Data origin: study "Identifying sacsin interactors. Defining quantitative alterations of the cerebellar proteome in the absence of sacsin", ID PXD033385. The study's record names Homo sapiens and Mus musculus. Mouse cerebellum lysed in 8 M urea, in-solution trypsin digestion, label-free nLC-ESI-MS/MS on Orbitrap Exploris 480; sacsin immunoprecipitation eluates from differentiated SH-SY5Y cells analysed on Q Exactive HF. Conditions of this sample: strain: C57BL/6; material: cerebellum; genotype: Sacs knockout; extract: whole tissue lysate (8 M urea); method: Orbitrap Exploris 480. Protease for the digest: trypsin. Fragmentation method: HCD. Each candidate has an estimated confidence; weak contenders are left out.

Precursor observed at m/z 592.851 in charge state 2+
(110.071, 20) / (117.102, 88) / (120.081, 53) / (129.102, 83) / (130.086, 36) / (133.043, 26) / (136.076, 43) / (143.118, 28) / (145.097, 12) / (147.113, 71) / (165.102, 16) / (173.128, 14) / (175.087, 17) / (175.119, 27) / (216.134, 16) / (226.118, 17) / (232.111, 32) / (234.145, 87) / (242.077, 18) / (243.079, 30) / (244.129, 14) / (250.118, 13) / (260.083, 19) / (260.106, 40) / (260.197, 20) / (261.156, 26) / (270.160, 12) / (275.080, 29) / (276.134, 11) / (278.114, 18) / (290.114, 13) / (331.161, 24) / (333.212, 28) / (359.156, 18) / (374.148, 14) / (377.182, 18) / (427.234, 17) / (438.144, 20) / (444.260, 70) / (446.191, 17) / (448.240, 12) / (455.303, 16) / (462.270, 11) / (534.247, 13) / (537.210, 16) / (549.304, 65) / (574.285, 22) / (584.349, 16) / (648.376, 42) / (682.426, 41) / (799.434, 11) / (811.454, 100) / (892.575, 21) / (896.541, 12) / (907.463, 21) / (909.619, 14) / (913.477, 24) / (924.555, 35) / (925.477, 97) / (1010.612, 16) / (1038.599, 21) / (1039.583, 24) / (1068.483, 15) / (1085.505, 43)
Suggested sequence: RALLIDELNK [90%]
PTMs: none
Molecular formula: C52H93N15O16
Cleavages seen: 3 of 9
Source protein: Anillin (Anln, Q8K298)
Taxon: Mus musculus
Residues whose order the peaks leave open: R1-D6, E7-L8
Fragment matches:
129.10 → y1-H2O+
147.11 → y1+
682.43 → b6+
130.09 → y1-NH3+
924.56 → b8+
261.16 → y2+
1038.60 → b9+
584.35 → precursor-NH3++
244.13 → y2-NH3+